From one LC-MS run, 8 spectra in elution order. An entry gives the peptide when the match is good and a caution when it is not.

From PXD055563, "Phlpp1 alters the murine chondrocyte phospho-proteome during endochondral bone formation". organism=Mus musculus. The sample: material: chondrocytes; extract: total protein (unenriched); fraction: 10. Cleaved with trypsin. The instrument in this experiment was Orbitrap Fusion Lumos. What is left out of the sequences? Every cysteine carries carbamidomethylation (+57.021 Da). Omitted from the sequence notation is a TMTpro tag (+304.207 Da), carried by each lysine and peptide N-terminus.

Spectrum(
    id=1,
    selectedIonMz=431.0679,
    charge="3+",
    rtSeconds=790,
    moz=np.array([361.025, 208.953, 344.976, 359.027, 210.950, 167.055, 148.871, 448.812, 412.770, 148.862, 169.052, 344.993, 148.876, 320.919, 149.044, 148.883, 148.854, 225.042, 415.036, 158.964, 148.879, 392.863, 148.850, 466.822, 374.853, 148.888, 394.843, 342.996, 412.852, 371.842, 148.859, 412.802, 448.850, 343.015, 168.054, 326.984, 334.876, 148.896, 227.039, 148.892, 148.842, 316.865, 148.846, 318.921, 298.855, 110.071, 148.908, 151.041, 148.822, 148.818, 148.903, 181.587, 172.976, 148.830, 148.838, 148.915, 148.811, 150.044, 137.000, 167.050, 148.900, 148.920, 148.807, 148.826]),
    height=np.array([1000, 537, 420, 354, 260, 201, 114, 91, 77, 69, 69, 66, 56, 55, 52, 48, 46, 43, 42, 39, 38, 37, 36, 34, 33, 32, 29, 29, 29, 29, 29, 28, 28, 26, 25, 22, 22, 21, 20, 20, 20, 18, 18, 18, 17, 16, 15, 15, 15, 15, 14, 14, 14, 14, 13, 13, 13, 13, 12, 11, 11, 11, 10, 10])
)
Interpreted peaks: -
Best match: no confident match

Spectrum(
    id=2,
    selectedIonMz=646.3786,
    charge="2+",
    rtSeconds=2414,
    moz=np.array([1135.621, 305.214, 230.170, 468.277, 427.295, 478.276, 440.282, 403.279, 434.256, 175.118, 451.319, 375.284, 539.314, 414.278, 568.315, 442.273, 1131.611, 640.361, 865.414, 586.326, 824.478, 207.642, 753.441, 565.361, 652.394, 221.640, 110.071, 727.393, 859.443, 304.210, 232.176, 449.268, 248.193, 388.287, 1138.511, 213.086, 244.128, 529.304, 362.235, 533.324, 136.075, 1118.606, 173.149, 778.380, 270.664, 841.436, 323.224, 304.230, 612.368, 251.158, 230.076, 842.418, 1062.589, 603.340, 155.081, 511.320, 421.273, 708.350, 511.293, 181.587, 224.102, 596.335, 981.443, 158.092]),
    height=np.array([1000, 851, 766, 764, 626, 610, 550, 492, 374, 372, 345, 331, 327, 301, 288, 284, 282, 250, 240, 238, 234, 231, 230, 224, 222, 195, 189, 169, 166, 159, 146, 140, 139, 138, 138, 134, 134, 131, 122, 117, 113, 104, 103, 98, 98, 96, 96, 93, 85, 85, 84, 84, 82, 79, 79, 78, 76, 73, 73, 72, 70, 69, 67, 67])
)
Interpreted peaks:
- 175.118: y1
- 640.361: y5
- 824.478: y7
- 468.277: b1
- 539.314: b2
- 652.394: b3
- 753.441: b4
- 158.092: y1-NH3
- 440.282: a1
- 511.320: a2
- 110.071: imm. H
- 136.075: imm. Y
- 305.214: cleaved tag
Best match: YALTVHQR (0.30)

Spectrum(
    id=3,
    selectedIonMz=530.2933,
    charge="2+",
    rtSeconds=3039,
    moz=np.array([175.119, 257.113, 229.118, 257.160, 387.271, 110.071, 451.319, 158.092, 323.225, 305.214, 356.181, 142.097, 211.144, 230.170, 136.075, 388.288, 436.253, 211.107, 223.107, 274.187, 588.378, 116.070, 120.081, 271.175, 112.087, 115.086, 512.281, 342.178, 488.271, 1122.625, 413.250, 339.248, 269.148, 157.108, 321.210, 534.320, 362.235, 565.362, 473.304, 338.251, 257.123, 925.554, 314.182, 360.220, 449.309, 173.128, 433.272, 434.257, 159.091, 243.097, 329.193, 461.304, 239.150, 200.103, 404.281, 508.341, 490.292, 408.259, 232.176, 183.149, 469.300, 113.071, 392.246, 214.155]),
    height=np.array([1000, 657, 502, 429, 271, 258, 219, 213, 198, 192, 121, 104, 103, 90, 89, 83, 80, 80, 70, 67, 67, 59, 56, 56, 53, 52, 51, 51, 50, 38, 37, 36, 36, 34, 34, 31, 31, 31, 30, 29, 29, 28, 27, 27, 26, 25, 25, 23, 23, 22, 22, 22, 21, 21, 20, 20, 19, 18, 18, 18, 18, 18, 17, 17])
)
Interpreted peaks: -
Best match: no peptide assigned

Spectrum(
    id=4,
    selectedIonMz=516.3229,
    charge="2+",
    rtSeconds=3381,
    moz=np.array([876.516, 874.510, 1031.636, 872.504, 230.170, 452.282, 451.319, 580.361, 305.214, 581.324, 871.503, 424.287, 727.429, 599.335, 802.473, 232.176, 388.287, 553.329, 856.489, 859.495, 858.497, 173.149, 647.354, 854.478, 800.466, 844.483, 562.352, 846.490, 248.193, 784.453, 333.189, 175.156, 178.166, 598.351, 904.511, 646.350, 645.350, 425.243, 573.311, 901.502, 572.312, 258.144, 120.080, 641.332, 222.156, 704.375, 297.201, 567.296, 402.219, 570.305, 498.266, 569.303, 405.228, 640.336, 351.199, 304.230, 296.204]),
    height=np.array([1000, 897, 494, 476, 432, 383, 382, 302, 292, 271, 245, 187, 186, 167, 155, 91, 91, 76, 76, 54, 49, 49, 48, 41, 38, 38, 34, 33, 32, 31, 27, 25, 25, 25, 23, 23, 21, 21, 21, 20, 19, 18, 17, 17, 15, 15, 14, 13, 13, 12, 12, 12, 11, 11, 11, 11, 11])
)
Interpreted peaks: -
Best match: unidentified

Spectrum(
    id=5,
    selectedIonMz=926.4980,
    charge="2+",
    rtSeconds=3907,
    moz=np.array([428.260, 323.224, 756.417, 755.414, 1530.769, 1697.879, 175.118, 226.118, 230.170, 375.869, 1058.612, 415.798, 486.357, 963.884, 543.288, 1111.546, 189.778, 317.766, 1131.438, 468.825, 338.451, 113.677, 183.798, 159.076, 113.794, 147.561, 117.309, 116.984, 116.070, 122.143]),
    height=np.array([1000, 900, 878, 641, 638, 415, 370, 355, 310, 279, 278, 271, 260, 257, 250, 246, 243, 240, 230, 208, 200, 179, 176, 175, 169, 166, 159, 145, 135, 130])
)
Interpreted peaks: -
Best match: not identified

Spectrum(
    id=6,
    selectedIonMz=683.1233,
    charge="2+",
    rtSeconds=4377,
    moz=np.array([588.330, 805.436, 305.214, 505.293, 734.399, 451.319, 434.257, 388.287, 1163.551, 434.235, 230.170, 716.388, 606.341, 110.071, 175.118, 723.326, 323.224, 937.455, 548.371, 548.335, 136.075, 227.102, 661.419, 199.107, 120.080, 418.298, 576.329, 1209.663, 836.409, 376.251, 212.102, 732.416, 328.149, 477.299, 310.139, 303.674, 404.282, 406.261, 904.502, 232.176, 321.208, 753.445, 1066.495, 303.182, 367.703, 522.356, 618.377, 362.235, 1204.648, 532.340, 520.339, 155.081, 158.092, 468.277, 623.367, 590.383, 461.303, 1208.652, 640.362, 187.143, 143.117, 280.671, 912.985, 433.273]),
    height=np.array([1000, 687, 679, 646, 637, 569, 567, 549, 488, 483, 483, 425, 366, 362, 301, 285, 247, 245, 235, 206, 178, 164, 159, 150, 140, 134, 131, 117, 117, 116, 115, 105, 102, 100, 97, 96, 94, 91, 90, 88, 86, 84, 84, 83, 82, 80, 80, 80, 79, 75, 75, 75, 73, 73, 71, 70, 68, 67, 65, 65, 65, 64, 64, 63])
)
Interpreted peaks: -
Best match: unassigned

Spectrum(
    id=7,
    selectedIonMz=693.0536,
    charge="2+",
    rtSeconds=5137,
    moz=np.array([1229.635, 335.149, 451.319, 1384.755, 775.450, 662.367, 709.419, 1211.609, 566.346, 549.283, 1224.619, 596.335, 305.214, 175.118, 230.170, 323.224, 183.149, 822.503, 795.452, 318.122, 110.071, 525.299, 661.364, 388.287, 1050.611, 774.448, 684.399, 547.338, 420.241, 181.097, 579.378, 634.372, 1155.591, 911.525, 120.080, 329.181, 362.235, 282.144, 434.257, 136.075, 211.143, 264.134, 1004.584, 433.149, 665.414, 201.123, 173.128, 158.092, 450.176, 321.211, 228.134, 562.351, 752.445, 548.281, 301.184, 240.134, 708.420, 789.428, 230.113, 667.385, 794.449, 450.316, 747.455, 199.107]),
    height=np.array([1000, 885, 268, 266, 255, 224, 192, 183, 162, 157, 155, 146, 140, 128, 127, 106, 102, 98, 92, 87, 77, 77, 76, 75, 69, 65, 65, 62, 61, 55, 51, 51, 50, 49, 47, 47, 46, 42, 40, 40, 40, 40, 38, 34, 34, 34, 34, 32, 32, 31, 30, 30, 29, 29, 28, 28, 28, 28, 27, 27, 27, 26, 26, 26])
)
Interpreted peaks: -
Best match: unknown
Some peaks fit a peptide that may have been co-isolated: GYALLIDCR, charge 2, m/z 692.88; its peaks: y1 175.118, y2 335.149, y3 450.176, b2 525.299, b3 596.335, b4 709.419, y6 789.428, b5 822.503, b7 1050.611

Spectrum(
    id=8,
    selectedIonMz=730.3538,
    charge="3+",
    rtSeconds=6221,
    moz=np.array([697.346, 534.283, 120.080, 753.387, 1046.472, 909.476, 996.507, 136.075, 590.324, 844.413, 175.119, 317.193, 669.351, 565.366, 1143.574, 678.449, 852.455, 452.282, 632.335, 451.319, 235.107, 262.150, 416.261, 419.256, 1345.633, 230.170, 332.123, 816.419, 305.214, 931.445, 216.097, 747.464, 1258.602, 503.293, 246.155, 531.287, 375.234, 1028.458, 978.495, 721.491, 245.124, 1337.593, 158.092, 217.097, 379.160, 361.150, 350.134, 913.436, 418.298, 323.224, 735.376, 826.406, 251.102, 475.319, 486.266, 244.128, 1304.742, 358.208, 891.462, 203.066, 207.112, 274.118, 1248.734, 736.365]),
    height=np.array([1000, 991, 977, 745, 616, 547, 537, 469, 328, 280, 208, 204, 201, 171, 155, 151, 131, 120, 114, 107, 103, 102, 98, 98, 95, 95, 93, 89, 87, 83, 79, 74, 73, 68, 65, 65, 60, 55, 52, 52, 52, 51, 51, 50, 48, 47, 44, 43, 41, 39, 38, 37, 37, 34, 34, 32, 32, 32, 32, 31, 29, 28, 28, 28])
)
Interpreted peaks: -
Best match: no peptide assigned